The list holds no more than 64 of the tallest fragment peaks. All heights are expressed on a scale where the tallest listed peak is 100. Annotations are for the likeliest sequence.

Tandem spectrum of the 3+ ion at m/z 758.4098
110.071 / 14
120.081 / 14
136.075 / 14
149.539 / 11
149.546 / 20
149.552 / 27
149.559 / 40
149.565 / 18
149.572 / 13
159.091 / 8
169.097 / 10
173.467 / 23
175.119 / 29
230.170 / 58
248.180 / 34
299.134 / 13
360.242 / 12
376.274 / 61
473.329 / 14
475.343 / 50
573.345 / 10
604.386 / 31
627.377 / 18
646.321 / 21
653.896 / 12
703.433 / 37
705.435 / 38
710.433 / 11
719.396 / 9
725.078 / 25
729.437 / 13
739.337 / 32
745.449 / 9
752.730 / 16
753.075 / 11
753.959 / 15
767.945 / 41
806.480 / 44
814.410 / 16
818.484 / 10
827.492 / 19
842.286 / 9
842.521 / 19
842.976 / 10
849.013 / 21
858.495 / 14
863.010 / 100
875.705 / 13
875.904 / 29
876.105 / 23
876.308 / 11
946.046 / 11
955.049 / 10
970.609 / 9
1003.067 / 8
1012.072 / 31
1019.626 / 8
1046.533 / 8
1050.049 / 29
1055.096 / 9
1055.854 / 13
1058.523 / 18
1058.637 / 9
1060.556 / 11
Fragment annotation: nothing assigned
Top hit: none found

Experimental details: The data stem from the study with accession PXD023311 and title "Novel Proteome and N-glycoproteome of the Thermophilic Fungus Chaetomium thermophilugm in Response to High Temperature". Organism of origin: Thermochaetoides thermophila. The sample: strain: CGMCC 3.17990; material: mycelium; medium: CCM medium; time: 3 days growth; temperature: 30, 50 and 55 °C mixed in one TMT set; fraction: 6. Protease: trypsin. The instrument in this experiment was Q Exactive Plus; ions were fragmented by HCD.